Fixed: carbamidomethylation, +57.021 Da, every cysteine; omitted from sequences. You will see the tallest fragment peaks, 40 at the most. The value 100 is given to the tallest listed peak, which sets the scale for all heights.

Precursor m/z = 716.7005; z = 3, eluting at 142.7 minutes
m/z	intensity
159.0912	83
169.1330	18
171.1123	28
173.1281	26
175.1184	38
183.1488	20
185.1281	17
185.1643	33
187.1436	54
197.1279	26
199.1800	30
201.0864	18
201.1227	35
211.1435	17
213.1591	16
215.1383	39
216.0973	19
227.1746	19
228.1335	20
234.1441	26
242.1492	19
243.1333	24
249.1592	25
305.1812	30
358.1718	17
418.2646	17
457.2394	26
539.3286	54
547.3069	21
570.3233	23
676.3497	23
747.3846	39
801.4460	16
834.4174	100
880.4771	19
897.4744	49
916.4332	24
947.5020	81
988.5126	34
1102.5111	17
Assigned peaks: 234.1441 (y2) | 305.1812 (y3) | 418.2646 (y4) | 547.3069 (y5) | 676.3497 (y6) | 747.3846 (y7) | 834.4174 (y8) | 947.5020 (y9) | 358.1718 (b5) | 457.2394 (b6) | 570.3233 (b7) | 916.4332 (b11) | 1102.5111 (b12) | 201.1227 (y4-NH3^2) | 171.1123 (internal-AV) | 185.1281 (internal-LA) | 185.1643 (internal-VL-CO) | 201.0864 (internal-AE) | 213.1591 (internal-VL) | 215.1383 (internal-EL-CO) | 216.0973 (internal-ASG) | 228.1335 (internal-GAV) | 243.1333 (internal-EL) | 159.0912 (imm. W)
What it could be: {"AASGAVLSSGDWVLSAEELASK": "high, 99%"}
Molecular formula: C93H150N24O34
Monoisotopic mass: 2147.0746 Da
Bond coverage: 13 of 21
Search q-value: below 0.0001
Protein match: Kynurenine--oxoglutarate transaminase 3 (KYAT1, A0A671W3U3)
Protein positions: 174-195
Observed mass: 2147.080 Da
Stretches of unproven order: A1-A5, S8-D11, S21-K22

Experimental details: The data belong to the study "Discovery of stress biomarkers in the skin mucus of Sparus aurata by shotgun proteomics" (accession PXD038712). Sampled organism(s): Sparus aurata. Conditions of this sample: material: skin mucus; treatment: hypoxia. Cleavage enzyme: trypsin. Spectra were acquired on Q Exactive.